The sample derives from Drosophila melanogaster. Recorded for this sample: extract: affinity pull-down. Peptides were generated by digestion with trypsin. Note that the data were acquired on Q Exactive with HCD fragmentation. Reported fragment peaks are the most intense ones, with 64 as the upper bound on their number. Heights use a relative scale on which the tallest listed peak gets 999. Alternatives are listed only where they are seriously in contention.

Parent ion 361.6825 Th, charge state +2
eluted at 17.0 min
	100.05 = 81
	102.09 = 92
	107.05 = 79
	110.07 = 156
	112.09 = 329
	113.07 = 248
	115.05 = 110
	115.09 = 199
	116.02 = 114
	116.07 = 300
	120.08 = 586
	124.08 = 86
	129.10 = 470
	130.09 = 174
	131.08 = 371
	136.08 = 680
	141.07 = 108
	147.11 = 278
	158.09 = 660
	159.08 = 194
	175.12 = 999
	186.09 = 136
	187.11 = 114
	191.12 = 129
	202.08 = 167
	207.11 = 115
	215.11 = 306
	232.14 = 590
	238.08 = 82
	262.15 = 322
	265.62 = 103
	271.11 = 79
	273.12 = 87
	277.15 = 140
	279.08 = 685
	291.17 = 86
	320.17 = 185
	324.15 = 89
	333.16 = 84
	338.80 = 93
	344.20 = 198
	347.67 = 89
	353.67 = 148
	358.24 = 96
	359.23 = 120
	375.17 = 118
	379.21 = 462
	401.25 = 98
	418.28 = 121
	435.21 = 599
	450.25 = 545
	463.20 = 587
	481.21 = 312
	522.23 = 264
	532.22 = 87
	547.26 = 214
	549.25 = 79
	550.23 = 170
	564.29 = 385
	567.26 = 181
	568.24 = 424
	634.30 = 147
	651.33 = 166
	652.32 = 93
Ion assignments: y1 at 175.12, y1-NH3 at 158.09, y2 at 232.14, F immonium at 120.08, y4 at 450.25, y3 at 379.21, y5 at 564.29, a2 at 131.08, R-NH3 immonium at 112.09, y2-NH3 at 215.11, y5-NH3 at 547.26, b2 at 159.08, y6 at 651.33, y6-NH3 at 634.30, b2-H2O at 141.07, b3 at 273.12, int. NAF at 333.16
Ranked matches:
1. ASNAFGR (99%)
Chemical formula: C30H47N11O10 | Mass error: -0.4 ppm | Matched intensity: 40% | Backbone bonds with an ion: 6 of 6 | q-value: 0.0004 | Protein: Stretchin-Mlck, isoform U (Strn-Mlck, A0A0B4KG35) | Neutral mass: 721.350 Da